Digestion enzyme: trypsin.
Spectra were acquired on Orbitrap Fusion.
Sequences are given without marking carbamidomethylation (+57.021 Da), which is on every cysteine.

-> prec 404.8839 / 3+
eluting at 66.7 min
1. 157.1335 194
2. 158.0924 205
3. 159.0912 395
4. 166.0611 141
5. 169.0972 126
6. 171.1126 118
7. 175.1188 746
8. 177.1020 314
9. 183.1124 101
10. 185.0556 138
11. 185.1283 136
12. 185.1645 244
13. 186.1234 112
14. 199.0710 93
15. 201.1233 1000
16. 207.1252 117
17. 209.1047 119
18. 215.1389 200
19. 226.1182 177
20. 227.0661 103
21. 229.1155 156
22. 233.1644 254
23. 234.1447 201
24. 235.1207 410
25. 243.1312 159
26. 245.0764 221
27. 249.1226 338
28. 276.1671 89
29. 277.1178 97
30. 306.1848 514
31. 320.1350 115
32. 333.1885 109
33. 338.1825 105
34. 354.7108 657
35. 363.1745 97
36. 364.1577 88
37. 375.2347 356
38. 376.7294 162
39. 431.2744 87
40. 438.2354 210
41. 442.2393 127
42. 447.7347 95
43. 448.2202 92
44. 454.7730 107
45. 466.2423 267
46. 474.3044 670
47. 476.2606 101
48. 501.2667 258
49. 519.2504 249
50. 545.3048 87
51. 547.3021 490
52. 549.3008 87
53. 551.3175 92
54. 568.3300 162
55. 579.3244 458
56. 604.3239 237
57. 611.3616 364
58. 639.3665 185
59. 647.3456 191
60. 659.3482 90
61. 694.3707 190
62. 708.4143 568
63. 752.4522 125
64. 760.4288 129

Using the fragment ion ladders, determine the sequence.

The precursor sits at m/z 404.8839 with charge 3+, so the neutral mass is 1211.630 Da.

y series, reading in from the C-terminus, initial value water plus a proton (19.018):
y1 175.1188: +156.1010 = R
y2 276.1671: +101.0483 = T
y3 375.2347: +99.0676 = V
y4 474.3044: +99.0697 = V
y5 611.3616: +137.0572 = H
y6 708.4143: +97.0527 = P
Subtract the last y ion from the whole peptide (MH+): 504.22 = an unread stretch

Combined: (504.22 Da)PHVVTR. These steps give only the mass of each gap.

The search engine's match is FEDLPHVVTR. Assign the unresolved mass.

FEDL accounts for the 504.22 gap (calc. 504.222).
Its calculated mass is 1211.630 Da, and the precursor gives 1211.630.

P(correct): 0.99
Fragment annotation:
175.1188: y1
474.3044: y4
354.7108: y6^2+
708.4143: y6
306.1848: y5^2+
611.3616: y5
375.2347: y3
249.1226: a2
158.0924: y1-NH3
277.1178: b2
276.1671: y2
Further peaks fit a co-eluting peptide: VLEILKADSAR, charge 3, m/z 405.57; its peaks: y3 333.1885, y5 519.2504, y6 647.3456, y7 760.4288